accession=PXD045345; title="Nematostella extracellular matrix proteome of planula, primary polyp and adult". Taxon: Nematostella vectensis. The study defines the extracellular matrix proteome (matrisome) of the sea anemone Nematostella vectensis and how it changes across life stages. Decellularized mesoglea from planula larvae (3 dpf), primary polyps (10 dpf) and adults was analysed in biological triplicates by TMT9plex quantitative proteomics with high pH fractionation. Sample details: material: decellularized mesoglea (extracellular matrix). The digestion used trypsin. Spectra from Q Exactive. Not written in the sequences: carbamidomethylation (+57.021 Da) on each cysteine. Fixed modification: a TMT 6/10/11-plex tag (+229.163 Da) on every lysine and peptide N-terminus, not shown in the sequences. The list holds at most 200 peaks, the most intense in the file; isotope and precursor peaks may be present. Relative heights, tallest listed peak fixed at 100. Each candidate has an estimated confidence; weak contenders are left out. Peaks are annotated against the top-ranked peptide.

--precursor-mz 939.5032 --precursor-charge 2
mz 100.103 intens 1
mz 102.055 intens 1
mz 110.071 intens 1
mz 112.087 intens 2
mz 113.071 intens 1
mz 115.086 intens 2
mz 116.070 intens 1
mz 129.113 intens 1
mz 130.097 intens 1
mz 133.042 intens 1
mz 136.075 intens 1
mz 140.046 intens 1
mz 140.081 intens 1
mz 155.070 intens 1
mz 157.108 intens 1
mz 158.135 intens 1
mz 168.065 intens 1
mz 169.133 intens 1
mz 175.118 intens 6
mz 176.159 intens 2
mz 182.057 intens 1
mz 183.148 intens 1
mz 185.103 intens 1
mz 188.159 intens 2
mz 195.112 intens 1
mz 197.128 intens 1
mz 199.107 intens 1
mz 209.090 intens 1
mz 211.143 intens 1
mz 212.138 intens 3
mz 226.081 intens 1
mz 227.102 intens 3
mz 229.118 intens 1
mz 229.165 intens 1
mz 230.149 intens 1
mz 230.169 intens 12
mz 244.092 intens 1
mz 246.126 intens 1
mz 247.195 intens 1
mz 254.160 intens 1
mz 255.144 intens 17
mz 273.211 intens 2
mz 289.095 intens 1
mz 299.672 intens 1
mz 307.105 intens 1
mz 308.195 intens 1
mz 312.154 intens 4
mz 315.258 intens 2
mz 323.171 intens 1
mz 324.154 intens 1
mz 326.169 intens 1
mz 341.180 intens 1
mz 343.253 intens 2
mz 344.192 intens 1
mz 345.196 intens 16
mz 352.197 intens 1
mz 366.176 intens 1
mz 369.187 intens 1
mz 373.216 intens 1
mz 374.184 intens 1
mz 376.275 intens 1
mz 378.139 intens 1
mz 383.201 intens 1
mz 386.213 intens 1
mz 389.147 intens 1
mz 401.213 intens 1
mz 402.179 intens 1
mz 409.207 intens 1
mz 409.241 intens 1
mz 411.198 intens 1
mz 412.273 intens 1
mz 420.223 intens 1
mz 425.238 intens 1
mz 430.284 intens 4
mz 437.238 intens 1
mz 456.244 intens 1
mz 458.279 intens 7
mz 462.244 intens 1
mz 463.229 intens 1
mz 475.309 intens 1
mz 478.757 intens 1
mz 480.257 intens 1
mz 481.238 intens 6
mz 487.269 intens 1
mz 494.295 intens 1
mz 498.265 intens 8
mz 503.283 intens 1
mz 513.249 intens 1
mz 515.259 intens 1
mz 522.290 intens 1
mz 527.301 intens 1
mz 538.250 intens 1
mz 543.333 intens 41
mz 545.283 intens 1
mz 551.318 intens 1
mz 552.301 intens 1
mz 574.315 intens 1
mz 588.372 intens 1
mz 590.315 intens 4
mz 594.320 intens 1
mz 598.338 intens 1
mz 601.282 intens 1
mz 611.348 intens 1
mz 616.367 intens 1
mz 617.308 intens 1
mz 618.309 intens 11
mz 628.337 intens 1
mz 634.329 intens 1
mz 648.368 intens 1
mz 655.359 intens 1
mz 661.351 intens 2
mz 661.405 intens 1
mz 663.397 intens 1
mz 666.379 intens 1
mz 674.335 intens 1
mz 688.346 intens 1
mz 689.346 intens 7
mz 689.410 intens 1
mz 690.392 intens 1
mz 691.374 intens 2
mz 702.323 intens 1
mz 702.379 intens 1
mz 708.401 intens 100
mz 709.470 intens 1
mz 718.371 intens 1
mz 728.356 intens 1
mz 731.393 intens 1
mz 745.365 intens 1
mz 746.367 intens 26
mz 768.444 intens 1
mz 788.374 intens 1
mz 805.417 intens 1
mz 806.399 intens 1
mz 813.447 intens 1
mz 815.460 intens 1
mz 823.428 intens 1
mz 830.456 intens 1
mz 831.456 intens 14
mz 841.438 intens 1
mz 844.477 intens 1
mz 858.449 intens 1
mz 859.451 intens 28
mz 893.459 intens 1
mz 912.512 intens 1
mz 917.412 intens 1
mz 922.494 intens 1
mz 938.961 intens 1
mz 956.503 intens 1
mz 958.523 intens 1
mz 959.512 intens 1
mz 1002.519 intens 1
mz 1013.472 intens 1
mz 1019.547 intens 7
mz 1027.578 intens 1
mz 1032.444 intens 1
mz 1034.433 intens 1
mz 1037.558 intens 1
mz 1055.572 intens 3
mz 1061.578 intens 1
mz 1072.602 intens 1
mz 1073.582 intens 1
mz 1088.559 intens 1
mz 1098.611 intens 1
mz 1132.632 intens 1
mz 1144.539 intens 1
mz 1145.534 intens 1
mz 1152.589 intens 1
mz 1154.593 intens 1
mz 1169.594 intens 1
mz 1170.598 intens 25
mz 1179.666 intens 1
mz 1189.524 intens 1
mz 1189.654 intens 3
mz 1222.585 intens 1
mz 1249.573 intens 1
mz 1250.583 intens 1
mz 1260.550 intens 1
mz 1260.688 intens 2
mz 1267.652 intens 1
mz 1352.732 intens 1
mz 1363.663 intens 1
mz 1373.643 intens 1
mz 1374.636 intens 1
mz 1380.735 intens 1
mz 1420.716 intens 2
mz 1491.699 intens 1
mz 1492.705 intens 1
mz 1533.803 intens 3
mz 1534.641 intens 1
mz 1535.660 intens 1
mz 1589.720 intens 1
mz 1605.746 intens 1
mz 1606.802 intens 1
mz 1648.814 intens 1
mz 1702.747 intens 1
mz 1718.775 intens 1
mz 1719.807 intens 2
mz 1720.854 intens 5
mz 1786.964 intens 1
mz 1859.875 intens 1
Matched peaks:
- 175.118: y1 +R
- 401.213: y3 +EP
- 498.265: y4 +P
- 611.348: y5 +I
- 708.401: y6 +P
- 823.428: y7 +D
- 922.494: y8 +V
- 1019.547: y9 +P
- 1132.632: y10 +L
- 1189.654: y11 +G
- 1260.688: y12 +A
- 1420.716: y13 +C
- 1533.803: y14 +L
- 345.196: b1 +D
- 458.279: b2 +L
- 618.309: b3 +C
- 689.346: b4 +A
- 746.367: b5 +G
- 859.451: b6 +L
- 956.503: b7 +P
- 1055.572: b8 +V
- 1170.598: b9 +D
- 1267.652: b10 +P
- 1380.735: b11 +I
- 157.108: y1-H2O
- 254.160: y2-H2O
- 255.144: y2-NH3
- 383.201: y3-H2O
- 480.257: y4-H2O
- 481.238: y4-NH3
- 594.320: y5-NH3
- 690.392: y6-H2O
- 691.374: y6-NH3
- 805.417: y7-H2O
- 806.399: y7-NH3
- 1002.519: y9-NH3
- 728.356: b5-H2O
- 841.438: b6-H2O
- 1037.558: b8-H2O
- 1152.589: b9-H2O
- 430.284: a2
- 590.315: a3
- 661.351: a4
- 718.371: a5
- 831.456: a6
- 1027.578: a8
- 1352.732: a11
- 169.133: internal PV-CO
- 183.148: internal LP-CO
- 197.128: internal PV
- 199.107: internal PE-CO
- 209.090: internal PE-H2O
- 211.143: internal LP
- 227.102: internal PE
- 289.095: internal CAG
- 308.195: internal PIP
- 312.154: internal PVD
- 324.154: internal PEP
- 326.169: internal DPI
- 402.179: internal LCAG
- 409.207: internal PVDP
- 425.238: internal LPVD
- 437.238: internal PIPE
- 522.290: internal PVDPI
- 102.055: imm(E)
- 112.087: imm(R-NH3)
- 129.113: imm(R)
- 133.042: imm(C(cam))
- 230.169: intact tag
Call: DLCAGLPVDPIPEPR
Estimated confidence: 0.99
Elemental formula: C80[13C]4H137N20[15N]O25S | Theoretical neutral mass: 1876.9920 Da | Precursor mass error: -0.1 ppm | Protein: Urocanate hydratase (NEMVEDRAFT_v1g239590, A7RNH9) | Residues: 6-20 | Taxon: Nematostella vectensis | Observed mass: 1876.992 Da | Order taken from the database: E13-P14